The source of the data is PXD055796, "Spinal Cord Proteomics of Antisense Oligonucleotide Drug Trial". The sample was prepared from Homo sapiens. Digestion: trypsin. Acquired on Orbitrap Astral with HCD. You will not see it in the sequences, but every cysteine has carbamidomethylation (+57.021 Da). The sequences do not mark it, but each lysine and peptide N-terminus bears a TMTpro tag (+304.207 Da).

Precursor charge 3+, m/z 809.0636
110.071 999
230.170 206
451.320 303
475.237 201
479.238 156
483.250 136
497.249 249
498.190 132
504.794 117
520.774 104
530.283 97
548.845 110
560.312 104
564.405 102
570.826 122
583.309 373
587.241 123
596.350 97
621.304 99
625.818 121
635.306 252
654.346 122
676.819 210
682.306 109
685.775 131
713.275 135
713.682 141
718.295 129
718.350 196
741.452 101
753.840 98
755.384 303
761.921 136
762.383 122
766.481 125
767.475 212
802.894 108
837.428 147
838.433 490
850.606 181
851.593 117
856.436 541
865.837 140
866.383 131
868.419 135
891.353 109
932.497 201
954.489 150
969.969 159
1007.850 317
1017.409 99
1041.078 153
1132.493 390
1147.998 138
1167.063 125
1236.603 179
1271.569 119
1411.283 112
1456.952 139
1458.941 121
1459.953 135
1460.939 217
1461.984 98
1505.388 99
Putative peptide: YDATTHFETTCDDIK
Match confidence: very strong
PTMs: only the fixed ones
Share of listed intensity explained: 36%
Taxon: Homo sapiens
Specificity: one end was not made by the enzyme
Ions assigned:
110.07: imm. H
856.44: b5
838.43: b5-H2O
583.31: b2
451.32: y1
755.38: b4
635.31: b8++
497.25: b6++
676.82: b9-H2O++
954.49: y5
654.35: b3
564.41: y2